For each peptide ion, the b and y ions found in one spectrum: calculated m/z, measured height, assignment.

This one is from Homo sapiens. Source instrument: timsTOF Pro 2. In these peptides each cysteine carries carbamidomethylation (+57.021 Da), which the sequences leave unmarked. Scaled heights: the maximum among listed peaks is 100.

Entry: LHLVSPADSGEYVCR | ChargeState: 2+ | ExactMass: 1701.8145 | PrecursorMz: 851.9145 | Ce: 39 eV
| idx | mass | rel. int. | Annotation |
| ---: | ---: | ---: | ---: |
| 1 | 251.15 | 63 | b2 |
| 2 | 335.15 | 42 | y2 |
| 3 | 364.23 | 100 | b3 |
| 4 | 463.30 | 44 | b4 |
| 5 | 550.33 | 59 | b5 |
| 6 | 597.28 | 26 | y4 |
| 7 | 783.35 | 50 | y6 |
| 8 | 833.45 | 32 | b8 |
| 9 | 870.38 | 40 | y7 |
| 10 | 920.48 | 11 | b9 |
| 11 | 985.40 | 35 | y8 |
| 12 | 1106.55 | 9 | b11 |
| 13 | 1153.49 | 50 | y10 |
| 14 | 1240.53 | 43 | y11 |
| 15 | 1269.61 | 9 | b12 |
| 16 | 1339.59 | 35 | y12 |
| 17 | 1452.68 | 11 | y13 |
| 18 | 1528.71 | 9 | b14 |

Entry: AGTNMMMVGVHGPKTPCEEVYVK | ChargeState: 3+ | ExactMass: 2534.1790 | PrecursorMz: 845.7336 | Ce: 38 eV
| idx | mass | rel. int. | Annotation |
| ---: | ---: | ---: | ---: |
| 1 | 230.11 | 71 | b3 |
| 2 | 344.16 | 61 | b4 |
| 3 | 409.24 | 16 | y3 |
| 4 | 475.20 | 67 | b5 |
| 5 | 637.36 | 33 | y5 |
| 6 | 737.28 | 39 | b7 |
| 7 | 772.38 | 16 | y13²⁺ |
| 8 | 899.96 | 77 | y16²⁺ |
| 9 | 965.48 | 100 | y17²⁺ |
| 10 | 1031.00 | 92 | y18²⁺ |
| 11 | 1096.52 | 85 | y19²⁺ |
| 12 | 1153.54 | 75 | y20²⁺ |

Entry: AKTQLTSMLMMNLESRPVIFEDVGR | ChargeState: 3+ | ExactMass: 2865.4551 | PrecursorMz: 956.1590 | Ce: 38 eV
| idx | mass | rel. int. | Annotation |
| ---: | ---: | ---: | ---: |
| 1 | 301.19 | 90 | b3 |
| 2 | 331.21 | 20 | y3 |
| 3 | 542.33 | 100 | b5 |
| 4 | 643.38 | 41 | b6 |
| 5 | 722.35 | 86 | y6 |
| 6 | 881.45 | 80 | y15²⁺ |
| 7 | 1003.51 | 98 | y17²⁺ |
| 8 | 1031.55 | 36 | y9 |
| 9 | 1163.07 | 49 | y20²⁺ |
| 10 | 1219.62 | 22 | y21²⁺ |
| 11 | 1283.64 | 22 | y22²⁺ |

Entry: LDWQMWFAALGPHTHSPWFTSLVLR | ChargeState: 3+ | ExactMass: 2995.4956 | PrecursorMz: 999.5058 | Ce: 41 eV
| idx | mass | rel. int. | Annotation |
| ---: | ---: | ---: | ---: |
| 1 | 543.26 | 24 | b4 |
| 2 | 559.82 | 46 | y9²⁺ |
| 3 | 603.34 | 20 | y10²⁺ |
| 4 | 674.30 | 20 | b5 |
| 5 | 839.45 | 43 | y14²⁺ |
| 6 | 867.96 | 20 | y15²⁺ |
| 7 | 960.02 | 20 | y17²⁺ |
| 8 | 1007.44 | 100 | b7 |
| 9 | 1069.07 | 89 | y19²⁺ |
| 10 | 1149.52 | 41 | b9 |
| 11 | 1162.11 | 89 | y20²⁺ |
| 12 | 1262.60 | 44 | b10 |
| 13 | 1291.66 | 19 | y22²⁺ |
| 14 | 1442.21 | 46 | y24²⁺ |

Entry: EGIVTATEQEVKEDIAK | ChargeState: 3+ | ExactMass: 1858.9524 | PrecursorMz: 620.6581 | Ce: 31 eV
| idx | mass | rel. int. | Annotation |
| ---: | ---: | ---: | ---: |
| 1 | 300.16 | 80 | b3 |
| 2 | 466.26 | 39 | y8²⁺ |
| 3 | 575.30 | 45 | y5 |
| 4 | 645.33 | 41 | y11²⁺ |
| 5 | 680.85 | 55 | y12²⁺ |
| 6 | 703.40 | 100 | y6 |
| 7 | 731.38 | 86 | y13²⁺ |
| 8 | 780.91 | 57 | y14²⁺ |
| 9 | 801.40 | 84 | b8 |
| 10 | 802.47 | 64 | y7 |
| 11 | 931.51 | 43 | y8 |
| 12 | 1059.57 | 98 | y9 |
| 13 | 1188.61 | 20 | y10 |
| 14 | 1289.66 | 54 | y11 |

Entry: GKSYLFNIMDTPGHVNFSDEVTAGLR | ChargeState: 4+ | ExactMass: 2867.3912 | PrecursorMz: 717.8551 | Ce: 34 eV
| idx | mass | rel. int. | Annotation |
| ---: | ---: | ---: | ---: |
| 1 | 405.71 | 53 | b7²⁺ |
| 2 | 416.26 | 58 | y4 |
| 3 | 436.22 | 29 | b4 |
| 4 | 517.31 | 80 | y5 |
| 5 | 549.30 | 56 | b5 |
| 6 | 604.80 | 100 | y11²⁺ |
| 7 | 616.38 | 29 | y6 |
| 8 | 696.37 | 57 | b6 |
| 9 | 722.86 | 47 | y13²⁺ |
| 10 | 781.38 | 29 | b14²⁺ |
| 11 | 810.41 | 14 | b7 |
| 12 | 860.45 | 52 | y8 |
| 13 | 961.47 | 39 | b17²⁺ |
| 14 | 973.46 | 27 | y18²⁺ |
| 15 | 1004.98 | 13 | b18²⁺ |
| 16 | 1062.50 | 28 | b19²⁺ |
| 17 | 1208.59 | 13 | y11 |